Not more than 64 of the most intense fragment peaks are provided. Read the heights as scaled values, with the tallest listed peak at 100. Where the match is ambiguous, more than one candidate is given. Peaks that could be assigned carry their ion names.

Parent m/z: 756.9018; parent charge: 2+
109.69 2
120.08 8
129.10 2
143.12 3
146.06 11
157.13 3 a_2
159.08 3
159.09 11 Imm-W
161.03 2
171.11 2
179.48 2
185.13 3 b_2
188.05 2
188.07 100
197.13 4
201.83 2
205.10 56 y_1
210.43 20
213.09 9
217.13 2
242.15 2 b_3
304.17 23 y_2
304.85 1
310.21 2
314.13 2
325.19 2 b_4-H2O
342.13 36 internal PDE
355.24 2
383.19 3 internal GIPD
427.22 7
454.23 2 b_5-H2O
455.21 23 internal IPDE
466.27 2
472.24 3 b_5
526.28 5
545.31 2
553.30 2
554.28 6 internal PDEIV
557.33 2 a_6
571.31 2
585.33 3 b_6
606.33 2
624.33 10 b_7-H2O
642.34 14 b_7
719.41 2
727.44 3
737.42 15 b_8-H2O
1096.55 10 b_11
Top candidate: ALGTELGIPDEIVW [0.99]
PTMs: none; Formula: C70H109N15O22; Calculated mass: 1511.7872 Da; Precursor mass error: +1.2 ppm; Bond coverage: 8 of 13; From protein: GMP synthase [glutamine-hydrolyzing] (guaA, P29727); Taxon: Bacillus subtilis; Observed mass: 1511.789 Da; Residues whose order the peaks leave open: A1-L2, T4-E5, I8-E11

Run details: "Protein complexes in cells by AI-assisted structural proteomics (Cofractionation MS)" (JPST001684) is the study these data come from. The biological material was derived from Bacillus subtilis subsp. subtilis str. 168. Sample conditions: strain: 168. The protease here was trypsin. Measured on Q Exactive.